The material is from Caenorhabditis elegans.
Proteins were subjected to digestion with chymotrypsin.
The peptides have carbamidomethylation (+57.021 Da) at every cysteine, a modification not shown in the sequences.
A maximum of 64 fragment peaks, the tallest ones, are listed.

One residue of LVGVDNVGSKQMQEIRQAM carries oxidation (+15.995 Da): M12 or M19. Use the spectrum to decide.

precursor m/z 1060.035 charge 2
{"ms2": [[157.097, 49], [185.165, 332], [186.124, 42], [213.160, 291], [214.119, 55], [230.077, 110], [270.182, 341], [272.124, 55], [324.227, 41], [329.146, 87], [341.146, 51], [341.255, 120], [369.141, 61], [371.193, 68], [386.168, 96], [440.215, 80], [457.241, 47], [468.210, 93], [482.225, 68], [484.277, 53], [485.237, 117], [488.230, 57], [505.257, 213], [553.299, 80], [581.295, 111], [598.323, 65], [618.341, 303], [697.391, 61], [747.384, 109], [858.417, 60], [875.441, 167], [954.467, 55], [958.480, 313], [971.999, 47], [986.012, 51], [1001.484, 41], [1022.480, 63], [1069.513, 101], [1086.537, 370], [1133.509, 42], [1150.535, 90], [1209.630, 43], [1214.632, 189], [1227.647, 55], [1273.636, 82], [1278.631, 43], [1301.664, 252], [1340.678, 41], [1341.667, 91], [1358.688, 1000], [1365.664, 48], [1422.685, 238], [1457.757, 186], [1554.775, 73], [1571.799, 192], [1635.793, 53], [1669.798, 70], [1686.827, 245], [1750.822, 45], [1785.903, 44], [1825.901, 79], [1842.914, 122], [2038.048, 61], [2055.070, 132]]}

Answer: M12 (LVGVDNVGSKQM[Oxidation]QEIRQAM). Putting the modification on M12 matches y4+ at 505.257, y5+ at 618.341 and y7+ at 875.441; putting it on M19 does not.

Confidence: 0.99
Peak labels:
ion	m/z
y4+	505.26
y5+	618.34
y6+	747.38
y7+	875.44
y8+	1022.48
y9+	1150.54
y10+	1278.63
y11+	1365.66
y12+	1422.69
y14+	1635.79
y15+	1750.82
b2+	213.16
b3+	270.18
b5+	484.28
b6+	598.32
b7+	697.39
y4-NH3+	488.23
y7-NH3+	858.42
y8-CH4SO+	958.48
y9-CH4SO+	1086.54
y9-NH3+	1133.51
y10-CH4SO+	1214.63
y11-CH4SO+	1301.66
y12-CH4SO+	1358.69
y13-CH4SO+	1457.76
y14-CH4SO+	1571.80
y15-CH4SO+	1686.83
y16-CH4SO+	1785.90
y17-CH4SO+	1842.91
b6-NH3+	581.30
a2+	185.17
internal GVD	272.12
internal VDN	329.15
internal QEI	371.19
internal GVDN	386.17